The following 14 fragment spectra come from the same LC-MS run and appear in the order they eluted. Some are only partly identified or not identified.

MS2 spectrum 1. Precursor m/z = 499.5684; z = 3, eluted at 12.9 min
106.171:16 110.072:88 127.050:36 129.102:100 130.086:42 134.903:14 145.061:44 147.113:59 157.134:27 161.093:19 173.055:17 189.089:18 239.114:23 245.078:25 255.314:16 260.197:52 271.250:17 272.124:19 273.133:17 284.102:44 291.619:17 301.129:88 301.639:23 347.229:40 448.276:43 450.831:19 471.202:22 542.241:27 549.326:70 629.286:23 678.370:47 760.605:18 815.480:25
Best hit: YHTSASGDETTSLK (prob. 99%)
Precursor mass error: +2.9 ppm | Intensity explained: 76% | Bond coverage: 7 of 13 | Species: Diaphorina citri | Neutral mass: 1495.683 Da
Fragment assignments: 147.113 is y1 | 260.197 is y2 | 347.229 is y3 | 448.276 is y4 | 549.326 is y5 | 678.370 is y6 | 301.129 is b2 | 129.102 is y1-H2O | 130.086 is y1-NH3 | 471.202 is b4-H2O | 542.241 is b5-H2O | 273.133 is a2 | 127.050 is internal SG-H2O | 145.061 is internal SG | 161.093 is internal TS-CO | 173.055 is internal GD | 189.089 is internal TS | 239.114 is internal HT | 245.078 is internal DE | 110.072 is immonium H

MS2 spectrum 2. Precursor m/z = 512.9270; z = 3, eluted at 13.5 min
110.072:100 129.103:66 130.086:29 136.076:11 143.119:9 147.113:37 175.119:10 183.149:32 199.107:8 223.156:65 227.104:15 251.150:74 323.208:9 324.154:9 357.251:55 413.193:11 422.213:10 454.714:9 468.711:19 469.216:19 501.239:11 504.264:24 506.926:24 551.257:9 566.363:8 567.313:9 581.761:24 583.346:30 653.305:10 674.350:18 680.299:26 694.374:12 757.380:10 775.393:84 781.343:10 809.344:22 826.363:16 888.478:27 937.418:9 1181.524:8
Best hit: QGPREEEQPEPIK (prob. 90%)
Precursor mass error: +0.8 ppm | Intensity explained: 42% | Bond coverage: 4 of 12 | Species: Diaphorina citri | Neutral mass: 1535.759 Da
Fragment assignments: 147.113 is y1 | 357.251 is y3 | 583.346 is y5 | 826.363 is b7 | 129.103 is y1-H2O | 130.086 is y1-NH3 | 694.374 is y6-NH3 | 422.213 is b4-NH3 | 551.257 is b5-NH3 | 680.299 is b6-NH3 | 809.344 is b7-NH3 | 937.418 is b8-NH3 | 468.711 is b8-H2O^2 | 581.761 is b10-H2O^2 | 506.926 is precursor-H2O^3 | 324.154 is internal PEP | 469.216 is b8-H2O^2 isotope

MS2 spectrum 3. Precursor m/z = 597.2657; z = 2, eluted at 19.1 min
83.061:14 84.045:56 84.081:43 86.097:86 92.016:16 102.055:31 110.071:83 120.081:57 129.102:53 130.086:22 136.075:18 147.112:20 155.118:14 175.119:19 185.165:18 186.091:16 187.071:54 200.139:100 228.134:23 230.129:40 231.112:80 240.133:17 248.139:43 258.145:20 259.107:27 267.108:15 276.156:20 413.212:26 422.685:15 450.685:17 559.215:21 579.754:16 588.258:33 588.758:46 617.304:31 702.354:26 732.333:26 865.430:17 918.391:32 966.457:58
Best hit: QFGEDGFHEK (prob. 99%)
Precursor mass error: +1.6 ppm | Intensity explained: 50% | Bond coverage: 5 of 9 | Species: Diaphorina citri | Neutral mass: 1192.517 Da
Fragment assignments: 147.112 is y1 | 276.156 is y2 | 413.212 is y3 | 617.304 is y5 | 732.333 is y6 | 129.102 is y1-H2O | 130.086 is y1-NH3 | 258.145 is y2-H2O | 422.685 is y7-NH3^2 | 259.107 is b2-NH3 | 559.215 is b5-H2O | 450.685 is b8-H2O^2 | 248.139 is a2 | 588.258 is precursor-H2O^2 | 588.758 is precursor-NH3^2 | 84.045 is immonium E-H2O | 84.081 is immonium K-NH3 | 102.055 is immonium E | 110.071 is immonium H | 120.081 is immonium F

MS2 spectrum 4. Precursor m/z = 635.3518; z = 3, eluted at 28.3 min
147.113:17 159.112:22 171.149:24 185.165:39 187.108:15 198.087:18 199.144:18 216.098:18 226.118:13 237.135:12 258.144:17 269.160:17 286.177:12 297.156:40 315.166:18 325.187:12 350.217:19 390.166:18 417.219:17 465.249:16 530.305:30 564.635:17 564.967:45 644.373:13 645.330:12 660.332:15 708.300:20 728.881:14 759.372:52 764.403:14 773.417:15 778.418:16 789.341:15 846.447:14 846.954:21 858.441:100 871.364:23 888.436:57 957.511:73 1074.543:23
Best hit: IVHVDRPVPQPYEVQK (prob. 60%)
Neutral mass: 1903.034 Da
Fragment assignments: 147.113 is y1 | 846.447 is y14^2 | 564.635 is y14^3 | 350.217 is b3 | 258.144 is y2-NH3 | 185.165 is a2 | 846.954 is y14^2 isotope

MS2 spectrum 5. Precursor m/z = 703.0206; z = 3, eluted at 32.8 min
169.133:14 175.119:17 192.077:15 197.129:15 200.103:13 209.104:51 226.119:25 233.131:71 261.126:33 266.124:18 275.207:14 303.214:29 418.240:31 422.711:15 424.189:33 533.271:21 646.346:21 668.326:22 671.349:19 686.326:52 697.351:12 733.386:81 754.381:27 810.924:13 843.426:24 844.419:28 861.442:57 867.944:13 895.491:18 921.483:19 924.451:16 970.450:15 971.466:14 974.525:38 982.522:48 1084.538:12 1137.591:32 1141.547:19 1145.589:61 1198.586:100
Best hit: DKENIGNAQYLQSLDDRK (prob. 99%)
Precursor mass error: +2.8 ppm | Intensity explained: 42% | Bond coverage: 11 of 17 | Species: Diaphorina citri | Neutral mass: 2106.040 Da
Fragment assignments: 303.214 is y2 | 418.240 is y3 | 533.271 is y4 | 646.346 is y5 | 733.386 is y6 | 861.442 is y7 | 974.525 is y8 | 1137.591 is y9 | 754.381 is y13^2 | 810.924 is y14^2 | 867.944 is y15^2 | 970.450 is b9 | 843.426 is y7-H2O | 844.419 is y7-NH3 | 422.711 is y7-NH3^2 | 226.119 is b2-H2O | 697.351 is precursor-NH3^3 | 200.103 is internal AQ

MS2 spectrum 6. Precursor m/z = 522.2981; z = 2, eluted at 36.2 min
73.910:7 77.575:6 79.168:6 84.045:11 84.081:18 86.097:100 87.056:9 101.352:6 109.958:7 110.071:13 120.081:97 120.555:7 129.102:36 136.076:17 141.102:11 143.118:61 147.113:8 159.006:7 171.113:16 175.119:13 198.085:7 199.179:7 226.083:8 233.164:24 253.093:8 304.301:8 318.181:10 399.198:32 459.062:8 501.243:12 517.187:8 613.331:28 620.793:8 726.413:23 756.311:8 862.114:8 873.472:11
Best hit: GLFITIHDK (prob. 99%)
Precursor mass error: +0.5 ppm | Intensity explained: 67% | Bond coverage: 5 of 8 | Species: Diaphorina citri | Neutral mass: 1042.582 Da
Fragment assignments: 147.113 is y1 | 399.198 is y3 | 613.331 is y5 | 726.413 is y6 | 171.113 is b2 | 318.181 is b3 | 129.102 is y1-H2O | 143.118 is a2 | 253.093 is internal HD | 84.081 is immonium K-NH3 | 86.097 is immonium L/I | 110.071 is immonium H | 120.081 is immonium F

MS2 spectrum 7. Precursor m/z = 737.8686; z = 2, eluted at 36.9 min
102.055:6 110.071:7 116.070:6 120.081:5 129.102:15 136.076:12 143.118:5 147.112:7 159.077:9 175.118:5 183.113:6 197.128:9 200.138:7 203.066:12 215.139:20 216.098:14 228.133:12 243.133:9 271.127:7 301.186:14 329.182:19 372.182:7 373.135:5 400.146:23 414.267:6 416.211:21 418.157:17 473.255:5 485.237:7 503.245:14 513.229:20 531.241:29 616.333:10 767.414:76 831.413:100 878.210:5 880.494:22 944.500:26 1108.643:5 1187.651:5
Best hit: SDTGGIIPM[+15.9949]NLQGR (prob. 90%)
Precursor mass error: -1.3 ppm | Intensity explained: 70% | Bond coverage: 5 of 13 | Species: Diaphorina citri | Neutral mass: 1473.723 Da
Fragment assignments: 175.118 is y1 | 831.413 is y7 | 416.211 is y7^2 | 944.500 is y8 | 203.066 is b2 | 418.157 is b5 | 531.241 is b6 | 767.414 is y7-CH4SO | 880.494 is y8-CH4SO | 400.146 is b5-H2O | 513.229 is b6-H2O | 503.245 is a6 | 159.077 is internal TG | 200.138 is internal NL-CO | 216.098 is internal TGG | 228.133 is internal NL | 329.182 is internal TGGI

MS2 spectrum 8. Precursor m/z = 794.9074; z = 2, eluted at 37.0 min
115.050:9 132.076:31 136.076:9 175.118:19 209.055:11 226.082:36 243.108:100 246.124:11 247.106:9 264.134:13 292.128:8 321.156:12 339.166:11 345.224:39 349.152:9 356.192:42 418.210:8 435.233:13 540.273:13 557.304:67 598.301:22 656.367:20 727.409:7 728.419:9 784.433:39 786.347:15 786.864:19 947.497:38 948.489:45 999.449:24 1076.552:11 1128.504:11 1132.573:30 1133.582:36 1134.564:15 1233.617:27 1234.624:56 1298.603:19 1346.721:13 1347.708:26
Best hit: NQLTGQYGAVPDVAR (prob. 99%)
Precursor mass error: -0.2 ppm | Intensity explained: 56% | Bond coverage: 10 of 14 | Species: Diaphorina citri | Neutral mass: 1587.800 Da
Fragment assignments: 175.118 is y1 | 345.224 is y3 | 557.304 is y5 | 656.367 is y6 | 727.409 is y7 | 784.433 is y8 | 947.497 is y9 | 1132.573 is y11 | 1233.617 is y12 | 243.108 is b2 | 356.192 is b3 | 540.273 is y5-NH3 | 226.082 is b2-NH3 | 339.166 is b3-NH3 | 136.076 is immonium Y | 1133.582 is y11 isotope
Looks chimeric with: QYGLESQADYPYR, charge 2, m/z 795.36; its peaks: 292.128 is b2 | 349.152 is b3 | 435.233 is y3 | 598.301 is y4 | 999.449 is y8 | 1298.603 is y11

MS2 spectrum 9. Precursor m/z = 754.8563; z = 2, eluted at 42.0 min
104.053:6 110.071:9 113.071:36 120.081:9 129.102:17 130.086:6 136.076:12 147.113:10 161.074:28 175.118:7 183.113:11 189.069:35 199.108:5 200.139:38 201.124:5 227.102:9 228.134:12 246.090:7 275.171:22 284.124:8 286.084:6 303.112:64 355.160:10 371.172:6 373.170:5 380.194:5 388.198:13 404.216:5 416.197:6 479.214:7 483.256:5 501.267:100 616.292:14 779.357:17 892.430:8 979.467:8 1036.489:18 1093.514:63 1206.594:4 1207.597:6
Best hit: GMNIGGSLYDPEGAK (prob. 99%)
Precursor mass error: +0.2 ppm | Intensity explained: 87% | Bond coverage: 12 of 14 | Species: Diaphorina citri | Neutral mass: 1507.698 Da
Fragment assignments: 147.113 is y1 | 275.171 is y3 | 404.216 is y4 | 501.267 is y5 | 616.292 is y6 | 779.357 is y7 | 892.430 is y8 | 979.467 is y9 | 1036.489 is y10 | 1093.514 is y11 | 1206.594 is y12 | 189.069 is b2 | 303.112 is b3 | 416.197 is b4 | 129.102 is y1-H2O | 130.086 is y1-NH3 | 200.139 is y2-H2O | 201.124 is y2-NH3 | 483.256 is y5-H2O | 286.084 is b3-NH3 | 161.074 is a2 | 388.198 is a4 | 199.108 is internal PE-CO | 227.102 is internal PE | 228.134 is internal NI | 246.090 is internal MN | 284.124 is internal PEG | 355.160 is internal PEGA | 479.214 is internal SLYD | 104.053 is immonium M | 136.076 is immonium Y | 1207.597 is y12 isotope

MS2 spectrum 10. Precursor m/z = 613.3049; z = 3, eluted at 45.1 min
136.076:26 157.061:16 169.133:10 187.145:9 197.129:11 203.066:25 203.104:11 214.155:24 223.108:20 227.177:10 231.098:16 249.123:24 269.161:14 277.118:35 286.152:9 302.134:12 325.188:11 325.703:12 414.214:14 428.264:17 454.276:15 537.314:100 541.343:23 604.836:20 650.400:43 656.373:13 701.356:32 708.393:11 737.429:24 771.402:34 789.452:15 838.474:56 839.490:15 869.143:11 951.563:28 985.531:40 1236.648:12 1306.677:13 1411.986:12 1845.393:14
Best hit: SDVTEASYFSTPVHLGK (prob. 90%)
Precursor mass error: +1.9 ppm | Intensity explained: 28% | Bond coverage: 7 of 16 | Species: Diaphorina citri | Neutral mass: 1836.893 Da
Fragment assignments: 454.276 is y4 | 650.400 is y6 | 325.703 is y6^2 | 838.474 is y8 | 985.531 is y9 | 1306.677 is y12 | 203.066 is b2 | 302.134 is b3 | 136.076 is immonium Y

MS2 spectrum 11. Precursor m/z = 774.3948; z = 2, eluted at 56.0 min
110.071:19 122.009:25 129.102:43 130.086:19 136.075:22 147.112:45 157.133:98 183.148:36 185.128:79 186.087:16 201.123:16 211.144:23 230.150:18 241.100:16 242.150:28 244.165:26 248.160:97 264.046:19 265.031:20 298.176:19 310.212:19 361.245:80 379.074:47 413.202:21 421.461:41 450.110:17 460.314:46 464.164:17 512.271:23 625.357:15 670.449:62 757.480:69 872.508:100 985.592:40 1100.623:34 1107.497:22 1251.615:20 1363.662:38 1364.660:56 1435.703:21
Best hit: IAGGC[+45.9877]DLDSPIVITK (prob. 99%)
Precursor mass error: +1.0 ppm | Intensity explained: 80% | Bond coverage: 11 of 14 | Species: Diaphorina citri | Neutral mass: 1546.775 Da
Fragment assignments: 147.112 is y1 | 248.160 is y2 | 361.245 is y3 | 460.314 is y4 | 670.449 is y6 | 757.480 is y7 | 872.508 is y8 | 985.592 is y9 | 1100.623 is y10 | 1363.662 is y13 | 185.128 is b2 | 242.150 is b3 | 129.102 is y1-H2O | 130.086 is y1-NH3 | 230.150 is y2-H2O | 157.133 is a2 | 183.148 is internal PI-CO | 186.087 is internal AGG | 211.144 is internal PI | 264.046 is internal GGC[+45.9877] | 265.031 is internal C[+45.9877]D | 298.176 is internal SPI | 310.212 is internal PIV | 379.074 is internal GGC[+45.9877]D | 413.202 is internal LDSP | 1364.660 is y13 isotope

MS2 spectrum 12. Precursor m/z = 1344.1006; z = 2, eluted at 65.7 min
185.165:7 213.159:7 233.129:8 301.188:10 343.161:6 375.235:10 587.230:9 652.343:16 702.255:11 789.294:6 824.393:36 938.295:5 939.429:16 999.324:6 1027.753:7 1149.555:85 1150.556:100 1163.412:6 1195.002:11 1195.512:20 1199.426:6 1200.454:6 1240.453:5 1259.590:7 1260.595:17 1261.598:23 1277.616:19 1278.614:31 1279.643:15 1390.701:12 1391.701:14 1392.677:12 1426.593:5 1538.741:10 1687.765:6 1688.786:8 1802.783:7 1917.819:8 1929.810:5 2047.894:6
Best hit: VISPSGTEDDC[+45.9877]FIQPIDGDNYSIR (prob. 90%)
Precursor mass error: -0.9 ppm | Intensity explained: 63% | Bond coverage: 8 of 23 | Species: Diaphorina citri | Neutral mass: 2686.187 Da
Fragment assignments: 375.235 is y3 | 652.343 is y5 | 824.393 is y7 | 939.429 is y8 | 1149.555 is y10 | 1277.616 is y11 | 1390.701 is y12 | 213.159 is b2 | 1260.595 is y11-NH3 | 185.165 is a2 | 343.161 is internal PSGT | 587.230 is internal PSGTED | 1150.556 is y10 isotope | 1261.598 is y11-NH3 isotope | 1391.701 is y12 isotope

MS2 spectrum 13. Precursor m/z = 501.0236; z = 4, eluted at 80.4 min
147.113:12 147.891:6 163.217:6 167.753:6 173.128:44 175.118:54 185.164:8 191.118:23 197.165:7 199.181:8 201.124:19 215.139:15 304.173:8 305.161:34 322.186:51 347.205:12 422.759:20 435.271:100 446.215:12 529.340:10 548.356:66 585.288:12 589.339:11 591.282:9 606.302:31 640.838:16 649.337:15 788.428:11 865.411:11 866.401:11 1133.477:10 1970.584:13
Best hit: AFKLESEKYDLEIIFR (prob. 90%)
Precursor mass error: +1.7 ppm | Intensity explained: 57% | Bond coverage: 7 of 15 | Neutral mass: 2000.065 Da
Fragment assignments: 175.118 is y1 | 322.186 is y2 | 435.271 is y3 | 548.356 is y4 | 347.205 is b3 | 589.339 is b5 | 606.302 is b10^2 | 305.161 is y2-NH3 | 191.118 is a2

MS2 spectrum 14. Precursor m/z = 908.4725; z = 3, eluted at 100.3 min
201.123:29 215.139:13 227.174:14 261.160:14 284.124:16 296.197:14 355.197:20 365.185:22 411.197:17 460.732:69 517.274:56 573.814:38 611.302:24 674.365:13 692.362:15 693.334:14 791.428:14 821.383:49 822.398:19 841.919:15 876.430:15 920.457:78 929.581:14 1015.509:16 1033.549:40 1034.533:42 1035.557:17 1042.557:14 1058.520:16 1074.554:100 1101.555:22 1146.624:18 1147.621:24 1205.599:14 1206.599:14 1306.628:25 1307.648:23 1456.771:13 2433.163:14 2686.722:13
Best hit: HLNNDVQVILLSATMPADVLDVSMK (prob. 90%)
Precursor mass error: -2.8 ppm | Intensity explained: 69% | Bond coverage: 11 of 24 | Neutral mass: 2722.396 Da
Fragment assignments: 365.185 is y3 | 692.362 is y6 | 791.428 is y7 | 1074.554 is y10 | 1205.599 is y11 | 1306.628 is y12 | 693.334 is b6 | 821.383 is b7 | 411.197 is b7^2 | 920.457 is b8 | 460.732 is b8^2 | 1033.549 is b9 | 517.274 is b9^2 | 1146.624 is b10 | 573.814 is b10^2 | 674.365 is y6-H2O | 201.123 is internal LS | 227.174 is internal IL | 284.124 is internal PAD | 611.302 is internal PADVLD | 1147.621 is b10 isotope | 1206.599 is y11 isotope

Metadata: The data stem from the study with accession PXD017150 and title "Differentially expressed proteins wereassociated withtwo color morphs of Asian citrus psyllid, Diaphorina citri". The biological source of the sample is Diaphorina citri. Whole psyllids cryoground, TCA/acetone precipitation, urea/TEAB resuspension, DTT reduction, MMTS alkylation, trypsin digestion, MCX SPE cleanup; LC-MS/MS on a Q Exactive. The sample was digested using trypsin. Instrument for these spectra: Q Exactive.